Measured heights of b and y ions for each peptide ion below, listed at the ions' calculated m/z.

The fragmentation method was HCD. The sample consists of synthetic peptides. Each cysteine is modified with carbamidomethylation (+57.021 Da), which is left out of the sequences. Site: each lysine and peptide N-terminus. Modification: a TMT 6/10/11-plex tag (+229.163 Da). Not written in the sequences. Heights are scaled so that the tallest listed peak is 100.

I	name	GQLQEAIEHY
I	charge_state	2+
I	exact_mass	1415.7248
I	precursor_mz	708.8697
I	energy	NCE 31
856.473 100 <b6> | 1098.599 95 <b8> | 319.140 74 <y2> | 969.557 59 <b7> | 785.435 52 <b5>
618.333 25 <b9^2> | 656.393 25 <b4> | 528.334 21 <b3> | 448.183 20 <y3> | 415.250 15 <b2>
561.267 5 <y4> | 632.304 5 <y5> | 287.192 3 <b1> | 761.346 2 <y6>

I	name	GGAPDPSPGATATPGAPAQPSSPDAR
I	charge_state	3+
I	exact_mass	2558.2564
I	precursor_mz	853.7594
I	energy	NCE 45
627.330 100 <b5> | 246.156 54 <y2> | 415.250 48 <b3> | 811.415 25 <b7> | 729.353 23 <y7>
344.213 15 <b2> | 175.119 13 <y1> | 1025.501 11 <y10> | 1250.612 10 <y13> | 287.192 5 <b1>
458.236 5 <y4> | 181.095 4 <y3^2> | 724.383 4 <b6> | 512.303 3 <b4> | 545.268 3 <y5>
632.300 3 <y6> | 928.448 3 <y9> | 1153.560 3 <y12> | 965.489 2 <b9> | 1036.526 2 <b10>
857.411 1 <y8> | 1096.538 1 <y11>

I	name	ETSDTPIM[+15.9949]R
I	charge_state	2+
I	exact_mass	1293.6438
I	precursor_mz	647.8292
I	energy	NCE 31
662.319 100 <b4> | 633.339 38 <y5> | 763.367 27 <b5> | 973.504 16 <b7> | 175.119 13 <y1>
359.213 9 <b1> | 460.260 4 <b2> | 936.445 4 <y8> | 1120.539 4 <b8> | 532.291 2 <y4>
547.292 2 <b3>

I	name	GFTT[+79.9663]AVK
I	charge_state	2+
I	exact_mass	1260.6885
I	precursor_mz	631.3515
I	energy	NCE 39
376.276 100 <y1> | 287.192 26 <b1> | 475.344 21 <y2> | 434.260 20 <b2> | 535.308 14 <b3>